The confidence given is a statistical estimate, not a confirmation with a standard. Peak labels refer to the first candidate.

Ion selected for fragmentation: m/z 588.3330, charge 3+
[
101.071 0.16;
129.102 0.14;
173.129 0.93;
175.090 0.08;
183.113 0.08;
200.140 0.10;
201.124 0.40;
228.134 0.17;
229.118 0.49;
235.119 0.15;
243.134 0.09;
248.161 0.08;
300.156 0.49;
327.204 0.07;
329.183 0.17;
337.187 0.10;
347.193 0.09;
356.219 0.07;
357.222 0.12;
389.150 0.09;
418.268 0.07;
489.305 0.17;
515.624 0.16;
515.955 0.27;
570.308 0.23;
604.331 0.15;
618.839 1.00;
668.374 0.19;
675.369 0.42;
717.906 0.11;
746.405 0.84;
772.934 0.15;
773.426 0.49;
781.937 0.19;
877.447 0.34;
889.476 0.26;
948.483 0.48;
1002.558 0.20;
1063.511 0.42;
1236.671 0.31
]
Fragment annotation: 889.48: y7 | 1002.56: y8 +I | 570.31: y9++ +H | 1236.67: y10 +P | 618.84: y10++ | 668.37: y11++ +V | 717.91: y12++ +V | 781.94: y13++ +Q | 201.12: b2 +TV | 329.18: b3 +Q | 772.93: y13-H2O++ | 773.43: y13-NH3++ | 183.11: b2-H2O | 173.13: a2 | 200.14: internal VQ-CO | 228.13: internal VQ | 235.12: internal PH | 243.13: internal EI | 327.20: internal VQV | 101.07: imm(Q)
Best hit: TVQVVPHITNEIKER
Confidence in the match: 99%
Next best: none close
Chemical formula: C77H131N23O24; Calculated monoisotopic mass: 1761.9737 Da; Intensity explained: 52%; Bonds covered: 7 of 14; Species: Cellulophaga lytica; Measured neutral mass: 1761.977 Da

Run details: Organisms in this study: Cellulophaga lytica and Pseudosulfitobacter pseudonitzschiae. Sample details: material: cells from agar colonies; medium: RMAR agar (1.2% agar). Protease used: trypsin. Instrument = Orbitrap Exploris 480; fragmentation = HCD.